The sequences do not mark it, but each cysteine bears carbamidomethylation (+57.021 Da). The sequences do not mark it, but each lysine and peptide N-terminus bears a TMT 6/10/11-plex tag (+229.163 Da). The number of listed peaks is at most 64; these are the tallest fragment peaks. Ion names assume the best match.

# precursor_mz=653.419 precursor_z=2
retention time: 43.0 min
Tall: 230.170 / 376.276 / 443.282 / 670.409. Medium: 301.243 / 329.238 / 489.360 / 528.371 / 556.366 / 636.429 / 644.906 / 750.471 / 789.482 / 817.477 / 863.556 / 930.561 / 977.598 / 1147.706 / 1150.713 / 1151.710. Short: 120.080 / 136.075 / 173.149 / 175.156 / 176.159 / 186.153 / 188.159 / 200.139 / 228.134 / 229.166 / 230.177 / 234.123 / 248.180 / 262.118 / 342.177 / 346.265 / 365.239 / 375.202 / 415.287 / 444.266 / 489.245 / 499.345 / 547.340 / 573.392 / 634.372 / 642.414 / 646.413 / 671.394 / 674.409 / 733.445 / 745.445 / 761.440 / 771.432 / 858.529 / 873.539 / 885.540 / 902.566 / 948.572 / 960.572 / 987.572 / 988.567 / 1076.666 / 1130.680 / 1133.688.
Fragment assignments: 376.276 y1 +K, 489.360 y2 +I, 636.429 y3 +F, 750.471 y4 +N, 863.556 y5 +L, 977.598 y6 +N, 329.238 b1 +V, 443.282 b2 +N, 556.366 b3 +L, 670.409 b4 +N, 817.477 b5 +F, 930.561 b6 +I, 733.445 y4-NH3, 960.572 y6-NH3, 301.243 a1, 415.287 a2, 528.371 a3, 642.414 a4, 789.482 a5, 902.566 a6, 644.906 prec-NH3++, 200.139 int(NL-CO), 228.134 int(NL), 234.123 int(NF-CO), 262.118 int(NF), 342.177 int(NLN), 375.202 int(LNF), 489.245 int(NLNF), 120.080 Imm-F, 230.170 intact tag
Best match: VNLNFIK
How sure: 99%
Other candidates: -
Share of listed intensity explained: 75% | Cleavages seen: 6 of 6 | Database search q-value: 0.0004 | From protein: Transient receptor potential cation channel subfamily V member 2 (Trpv2, Q9WUD2) | Observed mass: 1304.823 Da

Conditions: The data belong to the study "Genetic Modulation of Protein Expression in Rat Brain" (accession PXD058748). Material from Rattus norvegicus was analysed. The enzyme used for digestion was trypsin. Fragmentation: HCD; instrument: Orbitrap Fusion.